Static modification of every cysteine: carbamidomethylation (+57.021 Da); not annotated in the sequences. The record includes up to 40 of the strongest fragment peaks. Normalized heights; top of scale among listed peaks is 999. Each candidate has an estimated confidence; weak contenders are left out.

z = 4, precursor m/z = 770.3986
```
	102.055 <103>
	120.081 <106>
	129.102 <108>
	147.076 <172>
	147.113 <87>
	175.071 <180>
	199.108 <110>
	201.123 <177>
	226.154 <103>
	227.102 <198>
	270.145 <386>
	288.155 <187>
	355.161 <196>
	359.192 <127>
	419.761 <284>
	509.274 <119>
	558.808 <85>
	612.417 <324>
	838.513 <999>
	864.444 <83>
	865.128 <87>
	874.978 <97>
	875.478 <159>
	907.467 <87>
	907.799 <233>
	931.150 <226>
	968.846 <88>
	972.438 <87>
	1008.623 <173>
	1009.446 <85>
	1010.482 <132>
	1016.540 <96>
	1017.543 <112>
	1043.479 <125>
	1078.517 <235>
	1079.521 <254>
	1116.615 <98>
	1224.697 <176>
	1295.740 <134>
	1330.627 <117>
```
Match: SSLAEEAARATENPEQVASEGLPEPVLRK [probable, 90%]
PTMs: none | Molecular formula: C130H216N38O48 | Backbone bonds with an ion: 11 of 28 | Source protein: Large ribosomal subunit protein uL4m (MRPL4, Q9BYD3) | Species: Homo sapiens | Neutral mass: 3077.565 Da | Order taken from the database: E6-N13, P14-V17, S19-E20, G21-L22, P23-E24, P25-R28
Identified fragments: 102.055 [E immonium], 129.102 [y1-H2O], 147.076 [a2], 147.113 [y1], 175.071 [b2], 199.108 [internal PE-CO], 201.123 [internal SL], 227.102 [internal PE], 270.145 [b3-H2O], 288.155 [b3], 355.161 [internal PEQ], 359.192 [b4], 419.761 [y7^2], 612.417 [y5], 838.513 [y7], 864.444 [y24^3], 874.978 [y16^2], 875.478 [y16^2 M+1], 907.467 [y25^3], 907.799 [y25^3 M+1], 931.150 [y26^3], 968.846 [y27^3], 1008.623 [y9], 1224.697 [y11], 1295.740 [y12], 1330.627 [b13]

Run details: The sample originates from Homo sapiens. Sample details: method: Q Exactive, LC-MS/MS. Precursor fragmentation: HCD.